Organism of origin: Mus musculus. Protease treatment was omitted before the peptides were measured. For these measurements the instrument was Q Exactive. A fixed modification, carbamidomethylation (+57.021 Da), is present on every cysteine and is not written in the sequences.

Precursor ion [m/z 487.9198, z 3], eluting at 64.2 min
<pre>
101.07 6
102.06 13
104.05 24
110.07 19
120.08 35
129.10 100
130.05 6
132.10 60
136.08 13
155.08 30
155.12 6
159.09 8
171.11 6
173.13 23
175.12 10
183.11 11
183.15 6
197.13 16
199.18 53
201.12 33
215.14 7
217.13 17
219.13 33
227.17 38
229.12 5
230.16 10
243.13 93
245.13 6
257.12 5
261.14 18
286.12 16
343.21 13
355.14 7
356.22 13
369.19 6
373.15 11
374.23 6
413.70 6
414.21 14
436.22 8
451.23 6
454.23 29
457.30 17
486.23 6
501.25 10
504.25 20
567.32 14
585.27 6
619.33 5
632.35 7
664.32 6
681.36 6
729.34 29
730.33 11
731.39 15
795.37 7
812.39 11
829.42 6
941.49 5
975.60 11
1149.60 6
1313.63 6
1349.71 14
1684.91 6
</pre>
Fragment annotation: 102.06 -> a1 | 104.05 -> Imm-M | 132.10 -> y1 | 201.12 -> a2 | 219.13 -> y2 | 229.12 -> b2 | 286.12 -> int(PGM) | 373.15 -> int(PGMS) | 414.21 -> int(MKPG) | 454.23 -> b4-H2O | 486.23 -> y5-H2O | 504.25 -> y5 | 567.32 -> b5-H2O | 681.36 -> b6-H2O | 812.39 -> b7-H2O | 1313.63 -> b12-NH3
Ranking: {"EVKDLNMKPGMSL": "probable, 90%"}
Modified residues: none
Molecular formula: C62H108N16O20S2
Precursor mass error: +0.6 ppm
Matched intensity: 28%